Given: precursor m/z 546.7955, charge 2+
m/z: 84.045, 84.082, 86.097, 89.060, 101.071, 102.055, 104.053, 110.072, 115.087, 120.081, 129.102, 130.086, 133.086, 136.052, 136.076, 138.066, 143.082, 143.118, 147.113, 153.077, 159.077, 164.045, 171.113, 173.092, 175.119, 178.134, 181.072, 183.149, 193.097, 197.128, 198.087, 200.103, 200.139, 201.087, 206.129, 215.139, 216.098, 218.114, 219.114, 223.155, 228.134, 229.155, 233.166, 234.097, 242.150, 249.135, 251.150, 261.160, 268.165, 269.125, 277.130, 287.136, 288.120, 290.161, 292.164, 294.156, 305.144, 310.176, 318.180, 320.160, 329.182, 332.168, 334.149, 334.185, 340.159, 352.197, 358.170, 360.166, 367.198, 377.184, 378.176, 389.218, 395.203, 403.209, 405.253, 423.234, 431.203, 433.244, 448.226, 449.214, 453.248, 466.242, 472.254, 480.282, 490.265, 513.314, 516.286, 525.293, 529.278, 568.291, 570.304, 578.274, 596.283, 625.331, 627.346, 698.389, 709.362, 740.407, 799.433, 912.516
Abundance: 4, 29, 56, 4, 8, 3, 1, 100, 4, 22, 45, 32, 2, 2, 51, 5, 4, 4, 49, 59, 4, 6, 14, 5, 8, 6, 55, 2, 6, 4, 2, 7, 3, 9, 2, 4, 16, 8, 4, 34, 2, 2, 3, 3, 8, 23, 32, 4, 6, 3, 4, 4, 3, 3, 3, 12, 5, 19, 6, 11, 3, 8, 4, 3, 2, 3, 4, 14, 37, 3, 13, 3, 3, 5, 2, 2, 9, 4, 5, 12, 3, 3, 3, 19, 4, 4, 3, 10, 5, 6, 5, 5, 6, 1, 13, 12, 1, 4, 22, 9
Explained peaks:
m/z 147.113: y_1
m/z 310.176: y_2
m/z 367.198: y_3
m/z 480.282: y_4
m/z 627.346: y_5
m/z 698.389: y_6
m/z 799.433: y_7
m/z 912.516: y_8
m/z 181.072: b_1
m/z 294.156: b_2
m/z 395.203: b_3
m/z 466.242: b_4
m/z 129.102: y_1-H2O
m/z 130.086: y_1-NH3
m/z 292.164: y_2-H2O
m/z 448.226: b_4-H2O
m/z 153.077: a_1
m/z 143.118: int LG-CO
m/z 171.113: int LG
m/z 173.092: int TA
m/z 197.128: int LT-H2O
m/z 215.139: int LT
m/z 219.114: int AF
m/z 233.166: int FL-CO
m/z 261.160: int FL
m/z 318.180: int FLG
m/z 320.160: int TAF
m/z 389.218: int AFLG
m/z 433.244: int LTAF
m/z 84.082: immonium K-NH3
m/z 86.097: immonium L/I
m/z 110.072: immonium H
m/z 120.081: immonium F
m/z 136.076: immonium Y
Likeliest peptide: [+43.0058]-HLTAFLGYK (99%)
PTMs: carbamylation on the N-terminus; Chemical formula: C52H77N13O13; Theoretical neutral mass: 1091.5764 Da; Explained intensity: 65%; Bond coverage: 8 of 8; Precursor neutral mass: 1091.576 Da; Order not fixed by the main ion series: none

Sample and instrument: The sample originates from Homo sapiens. Sample details: material: lung tissue; clinical group: lung squamous cell carcinoma tumor; method: label-free LC-MS/MS, Q Exactive, basic reversed-phase fractionation; fraction: bRPLC fraction 12. Spectra were acquired by HCD fragmentation.